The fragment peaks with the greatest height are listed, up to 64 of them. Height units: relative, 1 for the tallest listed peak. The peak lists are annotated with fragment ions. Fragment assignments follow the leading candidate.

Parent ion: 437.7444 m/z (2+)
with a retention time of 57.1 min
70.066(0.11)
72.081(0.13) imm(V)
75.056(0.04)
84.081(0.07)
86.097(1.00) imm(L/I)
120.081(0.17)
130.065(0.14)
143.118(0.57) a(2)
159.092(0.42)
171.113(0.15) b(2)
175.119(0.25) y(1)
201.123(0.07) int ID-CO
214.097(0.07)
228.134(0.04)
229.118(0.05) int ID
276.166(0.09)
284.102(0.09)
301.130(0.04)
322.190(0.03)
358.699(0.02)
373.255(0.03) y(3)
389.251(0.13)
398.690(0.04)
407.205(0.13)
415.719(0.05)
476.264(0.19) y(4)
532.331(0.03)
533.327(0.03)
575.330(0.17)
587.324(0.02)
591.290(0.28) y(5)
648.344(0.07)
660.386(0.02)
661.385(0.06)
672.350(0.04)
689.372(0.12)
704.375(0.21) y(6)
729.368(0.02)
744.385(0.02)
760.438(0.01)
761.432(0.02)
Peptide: GIIDCVVR
Estimated confidence: 0.99
Other contenders: none in contention
Precursor mass error: +0.0 ppm; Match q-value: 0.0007; Order not shown by the fragments: G1-I2

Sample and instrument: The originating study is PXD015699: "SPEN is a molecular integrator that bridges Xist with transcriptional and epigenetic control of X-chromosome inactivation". The sample was prepared from Mus musculus. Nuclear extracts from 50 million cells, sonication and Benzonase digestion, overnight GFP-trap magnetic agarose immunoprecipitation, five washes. Cleaved with trypsin. These are HCD spectra acquired on Q Exactive HF-X.